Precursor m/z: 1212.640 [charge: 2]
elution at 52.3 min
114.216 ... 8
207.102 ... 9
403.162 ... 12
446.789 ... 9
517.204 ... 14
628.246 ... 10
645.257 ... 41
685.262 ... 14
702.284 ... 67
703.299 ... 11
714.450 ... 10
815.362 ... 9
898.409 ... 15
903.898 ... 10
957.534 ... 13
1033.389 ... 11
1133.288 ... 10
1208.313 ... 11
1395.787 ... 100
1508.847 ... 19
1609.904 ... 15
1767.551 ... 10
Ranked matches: {"[-17.0265]-QYQNQGLTLPDLINEGNLGLIK": "very likely, 90%"}
PTMs: cyclisation to pyroglutamate on the N-terminus
Intensity explained: 79%
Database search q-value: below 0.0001
Observed mass: 2423.265 Da
Ion assignments:
114.216 ... 8 <?>
207.102 ... 9 <?>
403.162 ... 12 <b3>
446.789 ... 9 <?>
517.204 ... 14 <b4>
628.246 ... 10 <b5-17>
645.257 ... 41 <b5>
685.262 ... 14 <b6-17>
702.284 ... 67 <b6>
703.299 ... 11 <?>
714.450 ... 10 <y7>
815.362 ... 9 <b7>
898.409 ... 15 <b8-18>
903.898 ... 10 <?>
957.534 ... 13 <y9>
1033.389 ... 11 <?>
1133.288 ... 10 <?>
1208.313 ... 11 <?>
1395.787 ... 100 <y13>
1508.847 ... 19 <y14>
1609.904 ... 15 <y15>
1767.551 ... 10 <?>

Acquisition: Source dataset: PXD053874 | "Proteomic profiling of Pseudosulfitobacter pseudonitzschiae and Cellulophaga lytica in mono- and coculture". Species in the dataset: Cellulophaga lytica and Pseudosulfitobacter pseudonitzschiae. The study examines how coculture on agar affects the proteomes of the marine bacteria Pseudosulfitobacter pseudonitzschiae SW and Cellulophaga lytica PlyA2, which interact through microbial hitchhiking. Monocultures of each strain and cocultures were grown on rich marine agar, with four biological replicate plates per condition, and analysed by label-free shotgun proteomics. The sample: material: cells from agar colonies; medium: RMAR agar (1.2% agar). Protease: trypsin. Instrument used: Orbitrap Exploris 480. Fragmentation used: HCD.